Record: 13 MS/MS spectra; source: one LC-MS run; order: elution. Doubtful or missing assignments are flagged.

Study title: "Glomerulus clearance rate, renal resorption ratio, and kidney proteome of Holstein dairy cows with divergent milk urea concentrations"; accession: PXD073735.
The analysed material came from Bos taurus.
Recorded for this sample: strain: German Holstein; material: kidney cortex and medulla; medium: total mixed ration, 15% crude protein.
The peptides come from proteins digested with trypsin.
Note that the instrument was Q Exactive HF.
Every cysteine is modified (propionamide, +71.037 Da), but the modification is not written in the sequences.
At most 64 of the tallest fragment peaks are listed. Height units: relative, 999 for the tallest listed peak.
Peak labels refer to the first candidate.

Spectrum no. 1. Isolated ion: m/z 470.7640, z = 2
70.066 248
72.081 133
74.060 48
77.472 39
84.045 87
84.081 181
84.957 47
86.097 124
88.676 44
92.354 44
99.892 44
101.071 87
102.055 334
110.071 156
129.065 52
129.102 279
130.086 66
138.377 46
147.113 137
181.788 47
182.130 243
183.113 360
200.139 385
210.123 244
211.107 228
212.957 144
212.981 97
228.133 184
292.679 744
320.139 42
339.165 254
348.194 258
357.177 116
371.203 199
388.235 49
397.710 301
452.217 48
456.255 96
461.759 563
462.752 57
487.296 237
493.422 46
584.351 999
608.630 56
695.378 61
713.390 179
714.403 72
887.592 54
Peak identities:
immonium P	70.066
immonium V	72.081
immonium E-H2O	84.045
immonium K-NH3	84.081
a1	101.071
immonium E	102.055
y1-H2O	129.102
y1-NH3	130.086
y1	147.113
a2	200.139
b2-H2O	210.123
b2-NH3	211.107
b2	228.133
y5^2	292.679
b3-H2O	339.165
y6-H2O^2	348.194
b3	357.177
b7^2	397.710
prec-H2O^2	461.759
y4	487.296
y5	584.351
y6-H2O	695.378
y6	713.390
Peptide call: QVEPPSRK (moderate, 75%)

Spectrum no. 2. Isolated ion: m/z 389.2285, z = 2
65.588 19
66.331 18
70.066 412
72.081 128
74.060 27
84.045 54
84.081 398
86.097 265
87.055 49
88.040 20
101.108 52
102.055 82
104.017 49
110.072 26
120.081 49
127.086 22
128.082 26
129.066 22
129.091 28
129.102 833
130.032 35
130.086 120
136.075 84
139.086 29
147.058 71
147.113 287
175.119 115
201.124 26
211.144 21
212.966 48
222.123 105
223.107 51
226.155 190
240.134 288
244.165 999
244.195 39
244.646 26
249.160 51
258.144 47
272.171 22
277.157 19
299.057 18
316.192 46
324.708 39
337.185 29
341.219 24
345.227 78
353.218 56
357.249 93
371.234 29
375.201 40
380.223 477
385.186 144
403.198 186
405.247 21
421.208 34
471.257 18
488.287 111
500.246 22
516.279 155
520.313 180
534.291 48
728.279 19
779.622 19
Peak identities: none made
Peptide call: unknown

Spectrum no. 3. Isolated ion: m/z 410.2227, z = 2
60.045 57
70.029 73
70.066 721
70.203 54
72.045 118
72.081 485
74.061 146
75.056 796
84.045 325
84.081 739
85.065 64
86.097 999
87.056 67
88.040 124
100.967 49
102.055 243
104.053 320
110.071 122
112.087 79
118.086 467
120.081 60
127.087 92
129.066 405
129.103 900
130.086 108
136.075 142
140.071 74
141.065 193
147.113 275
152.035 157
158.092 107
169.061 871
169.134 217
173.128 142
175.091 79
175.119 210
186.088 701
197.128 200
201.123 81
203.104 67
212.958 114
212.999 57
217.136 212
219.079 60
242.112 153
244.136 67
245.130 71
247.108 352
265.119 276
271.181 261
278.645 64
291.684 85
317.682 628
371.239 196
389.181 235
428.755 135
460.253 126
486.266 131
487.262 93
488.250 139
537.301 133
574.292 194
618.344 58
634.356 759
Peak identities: none made
Peptide call: unidentified

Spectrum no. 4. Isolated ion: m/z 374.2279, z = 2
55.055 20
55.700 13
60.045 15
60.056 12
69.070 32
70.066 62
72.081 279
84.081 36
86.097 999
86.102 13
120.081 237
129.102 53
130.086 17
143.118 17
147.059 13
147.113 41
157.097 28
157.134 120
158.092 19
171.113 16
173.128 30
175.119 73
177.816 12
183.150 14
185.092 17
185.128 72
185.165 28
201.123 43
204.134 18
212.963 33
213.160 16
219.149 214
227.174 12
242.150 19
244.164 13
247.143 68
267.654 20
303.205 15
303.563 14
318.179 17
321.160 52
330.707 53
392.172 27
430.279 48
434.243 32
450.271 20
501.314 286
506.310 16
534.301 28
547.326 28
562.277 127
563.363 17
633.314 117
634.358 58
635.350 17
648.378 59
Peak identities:
immonium V	72.081
immonium F	120.081
y1-NH3	158.092
y1	175.119
a2	219.149
b2	247.143
b3	318.179
y4	430.279
y5	501.314
y6	648.378
Peptide call: VFAVGVR (weak, 55%)

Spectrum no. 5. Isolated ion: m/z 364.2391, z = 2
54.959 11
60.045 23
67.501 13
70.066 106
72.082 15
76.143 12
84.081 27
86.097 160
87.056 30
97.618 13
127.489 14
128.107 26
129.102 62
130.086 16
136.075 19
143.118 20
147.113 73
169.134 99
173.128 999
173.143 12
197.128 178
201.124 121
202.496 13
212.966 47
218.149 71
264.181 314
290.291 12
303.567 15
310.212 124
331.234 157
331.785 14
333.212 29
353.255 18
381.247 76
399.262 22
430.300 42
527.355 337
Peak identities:
a1	60.045
immonium P	70.066
immonium V	72.082
immonium K-NH3	84.081
immonium L/I	86.097
y1-H2O	129.102
y1-NH3	130.086
y1	147.113
PV-CO internal	169.134
a2	173.128
PV internal	197.128
b2	201.124
y2	218.149
y5^2	264.181
IPV internal	310.212
y3	331.234
PVLA internal	381.247
y4	430.300
y5	527.355
Peptide call: SIPVLAK (strong, 85%)

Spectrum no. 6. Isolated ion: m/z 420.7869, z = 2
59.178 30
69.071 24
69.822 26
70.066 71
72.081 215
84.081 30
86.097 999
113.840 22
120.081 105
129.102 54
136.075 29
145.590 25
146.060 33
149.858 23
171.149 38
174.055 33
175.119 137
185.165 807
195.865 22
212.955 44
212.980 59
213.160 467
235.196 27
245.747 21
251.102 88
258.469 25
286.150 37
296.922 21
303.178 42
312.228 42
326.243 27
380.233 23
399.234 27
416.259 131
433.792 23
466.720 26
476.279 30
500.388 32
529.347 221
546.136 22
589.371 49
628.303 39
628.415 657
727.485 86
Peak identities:
immonium V	72.081
immonium L/I	86.097
y1	175.119
a2	185.165
b2	213.160
y2-NH3	286.150
y2	303.178
b3	312.228
VLL internal	326.243
y3-NH3	399.234
y3	416.259
y4	529.347
y5	628.415
y6	727.485
Peptide call: IVVLLQR (strong, 95%)

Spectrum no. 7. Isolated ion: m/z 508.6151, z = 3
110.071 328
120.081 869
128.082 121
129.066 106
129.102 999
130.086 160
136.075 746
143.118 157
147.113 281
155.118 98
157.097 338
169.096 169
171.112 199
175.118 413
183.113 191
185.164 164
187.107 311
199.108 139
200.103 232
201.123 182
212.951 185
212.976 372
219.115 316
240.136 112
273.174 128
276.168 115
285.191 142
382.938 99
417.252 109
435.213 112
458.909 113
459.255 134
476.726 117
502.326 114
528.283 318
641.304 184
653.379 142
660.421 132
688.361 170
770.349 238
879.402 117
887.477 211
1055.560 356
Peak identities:
immonium H	110.071
a2	129.102
immonium Y	136.075
b2	157.097
y1	175.118
AGA internal	200.103
y9^2	528.283
y5	653.379
y7	887.477
y9	1055.560
Peptide call: GVAGAIPAAYVHIER (moderate, 80%)

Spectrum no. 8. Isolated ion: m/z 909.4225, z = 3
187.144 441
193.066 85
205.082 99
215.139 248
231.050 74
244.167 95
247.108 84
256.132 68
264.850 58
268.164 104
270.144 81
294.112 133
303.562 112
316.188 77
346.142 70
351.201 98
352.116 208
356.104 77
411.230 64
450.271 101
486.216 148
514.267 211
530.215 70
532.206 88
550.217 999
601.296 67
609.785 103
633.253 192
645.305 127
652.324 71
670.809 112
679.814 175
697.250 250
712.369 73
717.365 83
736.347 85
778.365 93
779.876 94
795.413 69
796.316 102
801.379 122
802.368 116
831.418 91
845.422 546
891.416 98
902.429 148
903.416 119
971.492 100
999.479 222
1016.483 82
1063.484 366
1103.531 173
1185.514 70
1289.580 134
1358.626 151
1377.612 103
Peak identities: none made
Peptide call: no confident match

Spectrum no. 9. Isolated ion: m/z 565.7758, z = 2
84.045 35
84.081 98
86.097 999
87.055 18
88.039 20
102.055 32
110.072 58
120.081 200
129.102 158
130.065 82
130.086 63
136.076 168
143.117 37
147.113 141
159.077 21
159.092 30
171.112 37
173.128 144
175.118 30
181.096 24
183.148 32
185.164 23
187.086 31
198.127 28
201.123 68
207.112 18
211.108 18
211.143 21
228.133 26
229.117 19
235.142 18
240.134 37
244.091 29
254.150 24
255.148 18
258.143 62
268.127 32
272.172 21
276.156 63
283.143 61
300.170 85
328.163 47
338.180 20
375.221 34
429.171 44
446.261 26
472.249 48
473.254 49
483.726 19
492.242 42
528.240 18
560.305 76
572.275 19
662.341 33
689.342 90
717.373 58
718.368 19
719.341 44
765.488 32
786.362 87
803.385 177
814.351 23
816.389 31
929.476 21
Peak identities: none made
Peptide call: none found

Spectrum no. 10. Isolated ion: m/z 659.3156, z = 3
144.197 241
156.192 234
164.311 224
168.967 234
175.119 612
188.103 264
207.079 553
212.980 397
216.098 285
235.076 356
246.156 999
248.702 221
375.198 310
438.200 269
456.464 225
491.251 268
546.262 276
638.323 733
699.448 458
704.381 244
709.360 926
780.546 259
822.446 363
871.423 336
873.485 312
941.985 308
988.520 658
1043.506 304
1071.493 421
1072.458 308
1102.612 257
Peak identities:
y1	175.119
a2	207.079
b2	235.076
y4	491.251
y5	638.323
y6	709.360
y7	822.446
y15^2	871.423
Peptide call: M(ox)SPLDM(ox)KDGFLAFQTSR (strong, 85%)

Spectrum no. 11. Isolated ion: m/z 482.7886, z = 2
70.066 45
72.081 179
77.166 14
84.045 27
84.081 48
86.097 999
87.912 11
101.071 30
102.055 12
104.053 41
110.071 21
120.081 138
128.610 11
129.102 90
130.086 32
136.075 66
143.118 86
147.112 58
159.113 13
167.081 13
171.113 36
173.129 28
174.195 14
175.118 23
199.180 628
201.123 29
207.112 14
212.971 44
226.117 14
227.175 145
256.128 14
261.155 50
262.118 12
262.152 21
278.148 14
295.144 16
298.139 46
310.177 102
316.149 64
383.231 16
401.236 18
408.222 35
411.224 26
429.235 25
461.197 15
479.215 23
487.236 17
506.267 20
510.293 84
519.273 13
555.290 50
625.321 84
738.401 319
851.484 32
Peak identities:
immonium K-NH3	84.081
immonium L/I	86.097
y1-H2O	129.102
y1-NH3	130.086
immonium Y	136.075
y1	147.112
SI-CO internal	173.129
a2	199.180
SI internal	201.123
b2	227.175
IDS-H2O internal	298.139
y2	310.177
IDS internal	316.149
LIDS internal	429.235
DSIY internal	479.215
y4	510.293
y5	625.321
y6	738.401
y7	851.484
Peptide call: ILIDSIYK (strong, 90%)

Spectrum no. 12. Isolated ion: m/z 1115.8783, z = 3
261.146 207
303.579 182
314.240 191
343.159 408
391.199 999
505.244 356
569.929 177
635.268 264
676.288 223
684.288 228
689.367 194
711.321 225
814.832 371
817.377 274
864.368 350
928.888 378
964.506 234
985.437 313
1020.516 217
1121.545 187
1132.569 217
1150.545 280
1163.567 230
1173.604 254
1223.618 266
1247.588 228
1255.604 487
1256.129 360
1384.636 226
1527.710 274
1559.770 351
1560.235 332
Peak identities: none made
Peptide call: no peptide assigned

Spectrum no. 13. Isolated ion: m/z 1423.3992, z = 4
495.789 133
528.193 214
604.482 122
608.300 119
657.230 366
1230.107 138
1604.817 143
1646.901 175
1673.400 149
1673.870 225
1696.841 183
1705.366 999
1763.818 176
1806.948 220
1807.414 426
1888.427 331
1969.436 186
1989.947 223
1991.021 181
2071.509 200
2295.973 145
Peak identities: none made
Peptide call: unidentified